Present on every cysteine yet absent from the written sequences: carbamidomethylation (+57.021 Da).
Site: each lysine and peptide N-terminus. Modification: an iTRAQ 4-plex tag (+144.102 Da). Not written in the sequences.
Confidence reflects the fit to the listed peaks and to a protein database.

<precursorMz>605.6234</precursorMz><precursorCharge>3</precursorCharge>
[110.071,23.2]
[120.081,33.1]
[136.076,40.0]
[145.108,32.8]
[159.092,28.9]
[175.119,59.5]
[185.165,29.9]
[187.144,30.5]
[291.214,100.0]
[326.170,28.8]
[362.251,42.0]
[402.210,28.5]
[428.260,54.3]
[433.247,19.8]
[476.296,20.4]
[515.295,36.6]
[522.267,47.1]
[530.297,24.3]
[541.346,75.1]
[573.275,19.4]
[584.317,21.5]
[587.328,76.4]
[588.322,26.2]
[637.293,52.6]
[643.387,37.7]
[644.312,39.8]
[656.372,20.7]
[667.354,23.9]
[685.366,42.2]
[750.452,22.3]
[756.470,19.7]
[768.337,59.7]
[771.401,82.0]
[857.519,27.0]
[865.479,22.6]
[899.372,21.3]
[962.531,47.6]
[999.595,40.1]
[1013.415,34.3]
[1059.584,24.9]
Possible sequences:
- QELSTVNMMDEFAR - almost certain
Mass error: +1.3 ppm; Explained intensity: 31%; Cleavages seen: 8 of 13; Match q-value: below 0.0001; Measured neutral mass: 1813.848 Da
Peaks accounted for:
[110.071,23.2] <?>
[120.081,33.1] <imm(F)>
[136.076,40.0] <?>
[145.108,32.8] <intact tag>
[159.092,28.9] <?>
[175.119,59.5] <y1>
[185.165,29.9] <?>
[187.144,30.5] <?>
[291.214,100.0] <?>
[326.170,28.8] <?>
[362.251,42.0] <?>
[402.210,28.5] <b2>
[428.260,54.3] <?>
[433.247,19.8] <?>
[476.296,20.4] <?>
[515.295,36.6] <b3>
[522.267,47.1] <y4>
[530.297,24.3] <?>
[541.346,75.1] <?>
[573.275,19.4] <?>
[584.317,21.5] <b4-H2O>
[587.328,76.4] <?>
[588.322,26.2] <?>
[637.293,52.6] <y5>
[643.387,37.7] <?>
[644.312,39.8] <?>
[656.372,20.7] <?>
[667.354,23.9] <?>
[685.366,42.2] <b5-H2O>
[750.452,22.3] <?>
[756.470,19.7] <?>
[768.337,59.7] <y6>
[771.401,82.0] <?>
[857.519,27.0] <?>
[865.479,22.6] <?>
[899.372,21.3] <y7>
[962.531,47.6] <?>
[999.595,40.1] <?>
[1013.415,34.3] <y8>
[1059.584,24.9] <?>

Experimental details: Origin (species): Mus musculus. Cleavage enzyme: trypsin. Tandem mass spectra were obtained on Q Exactive.